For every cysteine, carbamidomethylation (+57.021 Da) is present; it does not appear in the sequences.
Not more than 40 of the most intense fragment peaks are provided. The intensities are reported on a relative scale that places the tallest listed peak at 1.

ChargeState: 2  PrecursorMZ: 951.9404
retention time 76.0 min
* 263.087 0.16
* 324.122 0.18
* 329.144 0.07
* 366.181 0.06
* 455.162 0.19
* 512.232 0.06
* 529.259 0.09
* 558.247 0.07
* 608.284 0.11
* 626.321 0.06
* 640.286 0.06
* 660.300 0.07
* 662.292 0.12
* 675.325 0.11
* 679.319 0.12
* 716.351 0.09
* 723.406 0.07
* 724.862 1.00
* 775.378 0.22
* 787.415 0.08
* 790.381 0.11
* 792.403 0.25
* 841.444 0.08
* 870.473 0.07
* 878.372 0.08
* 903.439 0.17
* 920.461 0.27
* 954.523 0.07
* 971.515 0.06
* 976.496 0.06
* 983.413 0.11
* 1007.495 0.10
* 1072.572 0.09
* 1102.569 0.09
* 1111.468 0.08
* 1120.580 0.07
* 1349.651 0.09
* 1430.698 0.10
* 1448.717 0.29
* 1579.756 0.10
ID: FFANQALQSIDNVMMSS (99%)
Mods: none; Elemental formula: C82H127N21O27S2; Intensity explained: 57%; Cleavages seen: 10 of 16; Precursor neutral mass: 1901.866 Da; Residues whose order the peaks leave open: F1-A3, N4-Q5, D11-N12, M15-S17
Annotated peaks: 263.087: internal MM | 324.122: y3 | 329.144: internal DNV | 366.181: b3 | 455.162: y4 | 608.284: b5 | 662.292: b6-NH3 | 679.319: b6 | 775.378: b7-NH3 | 792.403: b7 | 878.372: y8-H2O | 903.439: b8-NH3 | 920.461: b8 | 983.413: y9 | 1007.495: b9 | 1102.569: b10-H2O | 1111.468: y10 | 1120.580: b10 | 1349.651: b12 | 1430.698: b13-H2O | 1448.717: b13 | 1579.756: b14

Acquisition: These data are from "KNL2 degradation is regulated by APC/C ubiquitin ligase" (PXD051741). Organism(s): Arabidopsis thaliana. Cleavage enzyme: trypsin. Acquired on maXis.